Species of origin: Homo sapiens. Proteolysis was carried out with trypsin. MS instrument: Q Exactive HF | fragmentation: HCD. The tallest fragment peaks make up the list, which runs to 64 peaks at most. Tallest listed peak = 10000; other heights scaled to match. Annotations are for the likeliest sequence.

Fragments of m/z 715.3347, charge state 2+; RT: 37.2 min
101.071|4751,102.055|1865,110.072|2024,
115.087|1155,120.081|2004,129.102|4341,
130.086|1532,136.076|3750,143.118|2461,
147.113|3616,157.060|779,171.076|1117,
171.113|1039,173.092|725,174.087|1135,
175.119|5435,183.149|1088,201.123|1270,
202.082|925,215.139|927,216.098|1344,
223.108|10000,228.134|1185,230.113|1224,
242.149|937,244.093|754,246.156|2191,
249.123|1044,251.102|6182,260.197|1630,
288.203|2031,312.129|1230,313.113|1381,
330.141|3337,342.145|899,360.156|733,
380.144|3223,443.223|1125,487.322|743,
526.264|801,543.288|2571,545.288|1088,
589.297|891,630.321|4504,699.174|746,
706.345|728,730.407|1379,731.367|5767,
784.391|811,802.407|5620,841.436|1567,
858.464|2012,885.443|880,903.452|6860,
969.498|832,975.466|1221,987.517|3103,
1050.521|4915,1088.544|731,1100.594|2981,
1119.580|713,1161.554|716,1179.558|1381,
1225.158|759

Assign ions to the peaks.
175.119,y1
246.156,y2
543.288,y5
630.321,y6
731.367,y7
802.407,y8
903.452,y9
1050.521,y10
1179.558,y11
251.102,b2
380.144,b3
526.264,y5-17
784.391,y8-18
885.443,y9-18
443.223,y9-18^2
1161.554,y11-18
223.108,a2
173.092,int TA
249.123,int FT
102.055,imm E
120.081,imm F
136.076,imm Y

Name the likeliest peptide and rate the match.
SYEFTATSPAEAR - confident, 99%
Further peaks fit a co-eluting peptide: NSQLEQENNLLK [z=2] - y1 147.113, b2 202.082, y2 260.197, b3 330.141, y4 487.322, y6 730.407, y7 858.464, y8 987.517, y9 1100.594